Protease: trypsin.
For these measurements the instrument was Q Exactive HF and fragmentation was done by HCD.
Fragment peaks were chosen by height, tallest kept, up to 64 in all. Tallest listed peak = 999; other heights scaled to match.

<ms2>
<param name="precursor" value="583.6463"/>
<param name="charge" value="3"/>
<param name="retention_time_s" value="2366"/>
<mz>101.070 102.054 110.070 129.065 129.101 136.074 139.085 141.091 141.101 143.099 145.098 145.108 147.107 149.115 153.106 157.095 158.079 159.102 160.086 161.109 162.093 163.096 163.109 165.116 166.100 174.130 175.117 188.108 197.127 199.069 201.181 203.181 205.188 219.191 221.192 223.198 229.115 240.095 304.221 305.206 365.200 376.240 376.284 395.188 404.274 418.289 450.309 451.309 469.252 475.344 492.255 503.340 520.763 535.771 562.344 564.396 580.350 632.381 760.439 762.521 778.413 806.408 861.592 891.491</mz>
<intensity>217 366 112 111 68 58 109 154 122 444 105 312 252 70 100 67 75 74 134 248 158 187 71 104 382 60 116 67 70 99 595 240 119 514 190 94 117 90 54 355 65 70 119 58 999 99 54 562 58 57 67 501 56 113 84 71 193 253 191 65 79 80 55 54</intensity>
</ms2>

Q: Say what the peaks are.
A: y1 = 451.309, y2 = 580.350, b1 = 404.274, b2 = 503.340, b3 = 632.381, b4 = 760.439, y2-H2O = 562.344, y4-H3PO4 = 778.413, y5-H3PO4 = 891.491, a1 = 376.284, a2 = 475.344, imm Q = 101.070, imm E = 102.054, intact tag = 305.206

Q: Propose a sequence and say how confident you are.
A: [+304.2054]-VVEQIS[+79.9663]EEK[+304.2054] (very strong, 99%)

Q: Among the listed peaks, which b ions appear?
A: b1, b2, b3 and b4.